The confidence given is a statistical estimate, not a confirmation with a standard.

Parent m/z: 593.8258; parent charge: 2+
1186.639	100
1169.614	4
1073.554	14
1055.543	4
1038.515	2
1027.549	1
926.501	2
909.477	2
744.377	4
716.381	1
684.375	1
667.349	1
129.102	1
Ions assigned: no assignments
Best match: unassigned

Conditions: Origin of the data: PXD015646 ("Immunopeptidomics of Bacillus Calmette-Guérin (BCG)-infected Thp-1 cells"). Sample conditions: organism: Homo sapiens infected with Mycobacterium bovis BCG; strain: THP-1; material: macrophage-like cells (PMA-differentiated); treatment: infection with BCG-GFP; extract: HLA class I-bound peptides (W6/32 immunoprecipitation); fraction: pooled odd HPLC fractions. No protease was used to prepare these peptides. Recorded on Orbitrap Fusion Lumos.